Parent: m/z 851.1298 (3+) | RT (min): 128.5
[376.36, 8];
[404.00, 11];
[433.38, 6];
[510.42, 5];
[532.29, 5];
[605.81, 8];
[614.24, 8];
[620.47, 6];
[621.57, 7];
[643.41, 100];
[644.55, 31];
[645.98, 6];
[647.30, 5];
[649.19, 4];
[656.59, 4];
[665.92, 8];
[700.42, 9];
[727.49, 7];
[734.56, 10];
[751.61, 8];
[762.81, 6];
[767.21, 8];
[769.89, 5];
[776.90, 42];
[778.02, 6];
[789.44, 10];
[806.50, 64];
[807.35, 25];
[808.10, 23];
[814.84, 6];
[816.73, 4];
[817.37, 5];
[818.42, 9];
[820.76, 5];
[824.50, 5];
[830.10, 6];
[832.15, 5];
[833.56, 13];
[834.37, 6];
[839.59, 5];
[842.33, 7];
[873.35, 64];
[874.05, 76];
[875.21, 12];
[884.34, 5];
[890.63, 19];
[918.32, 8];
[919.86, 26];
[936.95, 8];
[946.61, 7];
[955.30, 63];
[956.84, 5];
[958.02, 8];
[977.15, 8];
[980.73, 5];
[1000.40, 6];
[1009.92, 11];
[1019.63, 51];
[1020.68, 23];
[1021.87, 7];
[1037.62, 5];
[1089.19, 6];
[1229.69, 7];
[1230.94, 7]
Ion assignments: 376.36: y1, 404.00: y5++, 433.38: y2, 643.41: y4, 644.55: y4 13C, 665.92: b10++, 700.42: b11-H2O++, 767.21: y12++, 789.44: y5-NH3, 806.50: y5, 807.35: y5 13C, 873.35: b14++, 919.86: y6, 955.30: b15++, 1019.63: b7, 1020.68: b7 13C, 1229.69: b9
Match: (+229.16)-SPDEM(+15.99)LTPLTSSQIYPLGK(+229.16) (confident)
Molecular formula: C108[13C]8H189N23[15N]2O36S
Precursor error: +0.7 ppm
Intensity explained: 54%
Bonds covered: 8 of 18
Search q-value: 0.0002
Protein: OST3 / OST6 family (PAPYR_8630, A0ABQ8UDU9)
Residues whose order the peaks leave open: S1-T7, P8-L9, S11-Q13, P16-L17

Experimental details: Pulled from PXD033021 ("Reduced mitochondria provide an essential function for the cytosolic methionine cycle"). Species of origin: Paratrimastix pyriformis. Sample conditions: material: cells; tmt channels: differential centrifugation subcellular fractions (LOPIT). The digest was prepared with trypsin. The instrument in this experiment was Orbitrap Fusion; ions were fragmented by CID. Low-resolution MS/MS; allow 0.5 m/z on fragment masses.